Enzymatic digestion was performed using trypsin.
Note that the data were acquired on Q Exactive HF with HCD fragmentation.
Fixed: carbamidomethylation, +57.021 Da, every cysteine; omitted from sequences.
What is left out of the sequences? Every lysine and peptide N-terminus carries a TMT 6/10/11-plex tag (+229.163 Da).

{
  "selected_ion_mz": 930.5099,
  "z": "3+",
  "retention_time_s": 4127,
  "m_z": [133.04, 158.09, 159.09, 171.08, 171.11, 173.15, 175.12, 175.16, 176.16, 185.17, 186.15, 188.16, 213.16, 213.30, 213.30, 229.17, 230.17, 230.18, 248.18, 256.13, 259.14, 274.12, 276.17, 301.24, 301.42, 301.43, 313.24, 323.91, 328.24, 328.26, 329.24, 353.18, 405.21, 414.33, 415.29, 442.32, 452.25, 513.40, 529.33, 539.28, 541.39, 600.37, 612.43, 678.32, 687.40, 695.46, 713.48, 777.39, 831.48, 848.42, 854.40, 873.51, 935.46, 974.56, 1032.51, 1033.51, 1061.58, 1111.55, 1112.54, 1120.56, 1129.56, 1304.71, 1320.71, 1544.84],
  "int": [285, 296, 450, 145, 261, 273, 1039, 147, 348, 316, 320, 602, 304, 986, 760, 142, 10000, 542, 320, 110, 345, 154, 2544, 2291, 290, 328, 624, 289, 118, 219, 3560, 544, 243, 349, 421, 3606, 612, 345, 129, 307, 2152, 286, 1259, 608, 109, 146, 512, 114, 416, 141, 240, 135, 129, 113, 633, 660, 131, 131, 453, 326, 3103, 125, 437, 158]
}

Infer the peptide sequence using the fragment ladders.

Since the precursor at m/z 930.5099 has charge 3+, its neutral mass is 2788.508 Da.

Start at 19.018 (water plus a proton) and follow the y series from the C-terminus:
y1 175.12: +156.10 = R
y2 276.17: +101.05 = T
y3 405.21: +129.04 = E
y5 678.32: +273.11 = a gap (could be C(+57.02) + L/I, or S + W, in either order)
y6 777.39: +99.07 = V
y7 848.42: +71.03 = A
y8 935.46: +87.04 = S
y9 1032.51: +97.05 = P
y10 1129.56: +97.05 = P
What remains between the final y ion and the whole peptide (MH+)? 1659.96 = unidentified residues

The b ions, taken from the N-terminus, build up from a proton (1.007):
b1 329.24: +328.23 = V with the terminal +229.16
b2 442.32: +113.08 = L/I
b3 541.39: +99.07 = V
b4 612.43: +71.04 = A
b5 713.48: +101.05 = T
b6 873.51: +160.03 = C(+57.02)
b7 974.56: +101.05 = T
b8 1061.58: +87.02 = S

Across the two ladders, b 1061.58 to the complement of y 1129.56: 599.38 = unidentified residues

Result: VLVATCTS<599.38>PPSAV<273.11>ETR, incomplete where a mass is shown. L stands for leucine or isoleucine, which have the same mass.

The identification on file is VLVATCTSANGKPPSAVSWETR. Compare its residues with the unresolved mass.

- ANGK[TMT6plex]: calculated 599.359, observed 599.38
- SW: calculated 273.111, observed 273.11
Whole peptide: calculated 2788.495 Da, measured 2788.508.

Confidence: 0.99
Matched peaks:
230.17	whole tag
442.32	b2
329.24	b1
1129.56	y10
276.17	y2
301.24	a1
541.39	b3
612.43	b4
175.12	y1
1033.51	y9 M+1
1032.51	y9
452.25	PPSAV internal
678.32	y5
353.18	PPSA internal
713.48	b5
1112.54	y10-17
159.09	immonium W
415.29	GK internal
414.33	a2
513.40	a3
259.14	y2-17
185.17	LV-28 internal
539.28	PPSAVS internal
213.16	LV internal
158.09	y1-17
600.37	ANGK internal
133.04	immonium C(cam)
171.11	VA internal
405.21	y3
274.12	SW internal
695.46	b5-18
848.42	y7
873.51	b6
1061.58	b8
1111.55	y10-18
935.46	y8
529.33	NGK internal
777.39	y6
974.56	b7
256.13	PSA internal